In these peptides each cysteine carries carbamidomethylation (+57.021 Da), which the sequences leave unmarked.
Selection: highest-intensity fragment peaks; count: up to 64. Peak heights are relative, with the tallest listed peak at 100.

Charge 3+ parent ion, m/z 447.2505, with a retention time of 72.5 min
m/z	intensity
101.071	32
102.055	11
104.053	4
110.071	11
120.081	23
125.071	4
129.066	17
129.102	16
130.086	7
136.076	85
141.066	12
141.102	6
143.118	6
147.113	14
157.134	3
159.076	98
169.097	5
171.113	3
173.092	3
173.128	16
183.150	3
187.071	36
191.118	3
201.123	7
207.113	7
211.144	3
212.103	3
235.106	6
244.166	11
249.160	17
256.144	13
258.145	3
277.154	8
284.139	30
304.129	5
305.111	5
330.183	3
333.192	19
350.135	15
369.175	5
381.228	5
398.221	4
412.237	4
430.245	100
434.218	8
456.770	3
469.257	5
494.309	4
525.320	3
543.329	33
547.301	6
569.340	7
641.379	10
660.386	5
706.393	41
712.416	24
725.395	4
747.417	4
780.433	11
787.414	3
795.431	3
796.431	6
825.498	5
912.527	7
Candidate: GAEGLSIAFLHPK
Est. probability: 0.99
Elemental formula: C62H98N16O17
Theoretical neutral mass: 1338.7296 Da
Cleavages seen: 9 of 12
Protein: Methylmalonyl-CoA epimerase (mce, A0AB37MDU6)
Position in protein: 110-122
Observed mass: 1338.730 Da
Order not fixed by the main ion series: G1-A2, E3-L5
Annotated peaks:
- 101.071: a2
- 712.416: y6
- 120.081: imm. F
- 129.066: b2
- 129.102: y1-H2O
- 147.113: y1
- 102.055: imm. E
- 110.071: imm. H
- 244.166: y2
- 641.379: y5
- 130.086: y1-NH3
- 912.527: y8
- 381.228: y3
- 469.257: AFLH internal
- 825.498: y7
- 494.309: y4
- 398.221: FLH internal
- 191.118: y3(2+)
- 258.145: GLS internal
- 456.770: y8(2+)
Likely co-fragmented peptide: DAYLPWK [z=2] - b2 187.071, y2 333.192, b3 350.135, y3 430.245, y4 543.329, y5 706.393

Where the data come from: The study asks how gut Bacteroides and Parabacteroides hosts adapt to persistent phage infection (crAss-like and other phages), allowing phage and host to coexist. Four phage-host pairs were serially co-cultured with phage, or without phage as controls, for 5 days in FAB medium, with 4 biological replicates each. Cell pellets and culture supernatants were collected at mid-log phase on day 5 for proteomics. Digestion of the proteins employed trypsin. Acquisition details: instrument Orbitrap Exploris 480, fragmentation HCD.